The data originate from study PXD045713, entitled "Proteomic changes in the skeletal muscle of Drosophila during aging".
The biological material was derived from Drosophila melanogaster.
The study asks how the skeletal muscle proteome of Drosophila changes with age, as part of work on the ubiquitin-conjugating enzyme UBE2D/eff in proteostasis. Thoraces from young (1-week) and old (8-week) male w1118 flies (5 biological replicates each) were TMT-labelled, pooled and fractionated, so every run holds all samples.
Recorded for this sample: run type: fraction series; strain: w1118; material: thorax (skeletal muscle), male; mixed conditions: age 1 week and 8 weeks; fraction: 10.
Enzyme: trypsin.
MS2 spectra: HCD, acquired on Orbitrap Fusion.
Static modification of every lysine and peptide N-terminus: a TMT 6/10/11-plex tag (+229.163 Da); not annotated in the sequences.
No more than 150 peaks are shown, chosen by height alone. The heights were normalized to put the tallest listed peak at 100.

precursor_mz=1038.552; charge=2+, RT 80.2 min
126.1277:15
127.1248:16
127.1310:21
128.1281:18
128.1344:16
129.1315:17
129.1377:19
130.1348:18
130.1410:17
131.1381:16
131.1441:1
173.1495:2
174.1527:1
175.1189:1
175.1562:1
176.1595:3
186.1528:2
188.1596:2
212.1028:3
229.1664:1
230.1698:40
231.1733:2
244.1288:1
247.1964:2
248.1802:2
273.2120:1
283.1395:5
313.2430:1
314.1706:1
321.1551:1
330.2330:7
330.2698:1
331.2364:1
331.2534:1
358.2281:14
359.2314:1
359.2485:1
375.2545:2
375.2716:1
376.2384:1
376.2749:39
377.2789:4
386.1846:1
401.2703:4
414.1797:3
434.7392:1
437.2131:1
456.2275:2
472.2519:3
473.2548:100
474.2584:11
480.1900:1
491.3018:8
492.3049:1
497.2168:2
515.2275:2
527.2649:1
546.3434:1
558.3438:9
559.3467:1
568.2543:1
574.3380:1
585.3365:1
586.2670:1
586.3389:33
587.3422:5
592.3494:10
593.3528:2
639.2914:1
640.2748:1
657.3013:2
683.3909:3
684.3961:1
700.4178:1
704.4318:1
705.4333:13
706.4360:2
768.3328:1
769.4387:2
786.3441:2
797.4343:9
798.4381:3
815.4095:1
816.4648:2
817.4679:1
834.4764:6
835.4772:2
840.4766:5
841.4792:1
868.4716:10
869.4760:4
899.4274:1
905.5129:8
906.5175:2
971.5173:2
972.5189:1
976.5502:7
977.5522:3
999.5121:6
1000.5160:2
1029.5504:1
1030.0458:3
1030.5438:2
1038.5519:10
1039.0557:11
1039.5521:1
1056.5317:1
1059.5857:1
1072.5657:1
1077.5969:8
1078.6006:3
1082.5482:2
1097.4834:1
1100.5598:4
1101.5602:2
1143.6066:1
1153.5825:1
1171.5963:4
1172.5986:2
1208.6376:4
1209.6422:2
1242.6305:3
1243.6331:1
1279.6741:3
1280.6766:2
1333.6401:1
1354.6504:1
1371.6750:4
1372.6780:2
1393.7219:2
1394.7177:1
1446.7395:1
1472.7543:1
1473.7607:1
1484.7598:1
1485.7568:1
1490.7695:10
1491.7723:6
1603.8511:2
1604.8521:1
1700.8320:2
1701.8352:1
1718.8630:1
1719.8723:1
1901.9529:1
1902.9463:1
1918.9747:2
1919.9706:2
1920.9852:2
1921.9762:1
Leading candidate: QDLPNAMTAAELTDK
Confidence: 99%
Modifications: only the fixed ones; Theoretical neutral mass: 2075.0975 Da; Share of listed intensity explained: 91%; Bonds covered: 14 of 14; Protein match: ADP ribosylation factor 4 (Arf4, P40945); Location: 128-142; Order not shown by the fragments: none
What each peak is:
126.1277: tag reporter
127.1248: tag reporter
127.1310: tag reporter
128.1281: tag reporter
128.1344: tag reporter
129.1315: tag reporter
129.1377: tag reporter
130.1348: tag reporter
130.1410: tag reporter
131.1381: tag reporter
131.1441: tag reporter
212.1028: internal PN
230.1698: tag ion
231.1733: tag ion 13C
244.1288: internal TAA
283.1395: internal PNA
314.1706: internal AEL
330.2330: a1
331.2364: a1 13C
358.2281: b1
359.2314: b1 13C
359.2485: y1-NH3
376.2749: y1
377.2789: y1 13C
414.1797: internal PNAM
456.2275: b2-NH3
473.2548: b2
474.2584: b2 13C
491.3018: y2
492.3049: y2 13C
515.2275: internal PNAMT
558.3438: a3
559.3467: a3 13C
574.3380: y3-H2O
586.2670: internal PNAMTA
586.3389: b3
587.3422: b3 13C
592.3494: y3
593.3528: y3 13C
683.3909: b4
684.3961: b4 13C
705.4333: y4
706.4360: y4 13C
769.4387: a5
797.4343: b5
798.4381: b5 13C
816.4648: y5-H2O
817.4679: y5-H2O 13C
834.4764: y5
835.4772: y5 13C
840.4766: a6
841.4792: a6 13C
868.4716: b6
869.4760: b6 13C
905.5129: y6
906.5175: y6 13C
971.5173: a7
972.5189: a7 13C
976.5502: y7
977.5522: y7 13C
999.5121: b7
1000.5160: b7 13C
1029.5504: precursor-H2O++
1030.0458: precursor-NH3++
1030.5438: precursor-NH3++ 13C
1038.5519: precursor++
1039.0557: precursor++ 13C
1039.5521: precursor++ 13C2
1059.5857: y8-H2O
1072.5657: a8
1077.5969: y8
1078.6006: y8 13C
1082.5482: b8-H2O
1100.5598: b8
1101.5602: b8 13C
1143.6066: a9
1153.5825: b9-H2O
1171.5963: b9
1172.5986: b9 13C
1208.6376: y9
1209.6422: y9 13C
1242.6305: b10
1243.6331: b10 13C
1279.6741: y10
1280.6766: y10 13C
1354.6504: b11-NH3
1371.6750: b11
1372.6780: b11 13C
1393.7219: y11
1394.7177: y11 13C
1472.7543: y12-H2O
1473.7607: y12-H2O 13C
1484.7598: b12
1485.7568: b12 13C
1490.7695: y12
1491.7723: y12 13C
1603.8511: y13
1604.8521: y13 13C
1700.8320: b14
1701.8352: b14 13C